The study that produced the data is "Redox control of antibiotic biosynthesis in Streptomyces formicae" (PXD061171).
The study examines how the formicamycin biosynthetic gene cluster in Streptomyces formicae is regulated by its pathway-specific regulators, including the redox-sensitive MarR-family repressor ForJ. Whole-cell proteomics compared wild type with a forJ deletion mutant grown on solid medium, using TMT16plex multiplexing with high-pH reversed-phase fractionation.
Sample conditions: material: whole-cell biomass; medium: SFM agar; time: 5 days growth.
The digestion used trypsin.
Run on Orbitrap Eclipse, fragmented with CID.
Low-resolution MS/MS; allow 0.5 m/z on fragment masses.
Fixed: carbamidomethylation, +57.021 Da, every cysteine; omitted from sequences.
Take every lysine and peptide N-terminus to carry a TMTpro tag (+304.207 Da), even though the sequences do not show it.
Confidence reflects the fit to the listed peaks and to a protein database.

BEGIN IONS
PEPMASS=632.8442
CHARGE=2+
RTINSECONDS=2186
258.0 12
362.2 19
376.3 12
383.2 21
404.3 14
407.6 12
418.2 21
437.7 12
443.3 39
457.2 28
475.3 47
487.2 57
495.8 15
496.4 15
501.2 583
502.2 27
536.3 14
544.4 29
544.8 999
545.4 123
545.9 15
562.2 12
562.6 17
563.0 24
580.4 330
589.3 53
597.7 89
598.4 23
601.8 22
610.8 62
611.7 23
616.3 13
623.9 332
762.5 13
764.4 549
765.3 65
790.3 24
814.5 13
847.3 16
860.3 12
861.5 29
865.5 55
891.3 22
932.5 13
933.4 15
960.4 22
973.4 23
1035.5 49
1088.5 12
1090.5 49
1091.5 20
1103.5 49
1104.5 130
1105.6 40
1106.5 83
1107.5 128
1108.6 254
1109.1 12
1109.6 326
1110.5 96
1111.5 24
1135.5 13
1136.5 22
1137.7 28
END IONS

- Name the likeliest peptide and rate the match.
  GISSDTPQR, near certain

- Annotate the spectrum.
  383.2: y3-NH3
457.2: b2-H2O
475.3: b2
501.2: y4
502.2: y4 isotope
544.4: b3-H2O
545.4: b3-NH3
598.4: y5-H2O
623.9: precursor-H2O++
764.4: b5
765.3: b5 isotope
790.3: y7
865.5: b6
1090.5: b8
1091.5: b8 isotope

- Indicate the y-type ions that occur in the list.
  y4 and y7.

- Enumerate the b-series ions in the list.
  b2, b5, b6 and b8.

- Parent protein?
  Serine/threonine protein kinase (KY5_4050, A0A291QBX3), residues 219 to 227.

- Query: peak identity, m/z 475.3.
  m/z 475.3, ion b2, the first 2 residues (GI), charge 1+.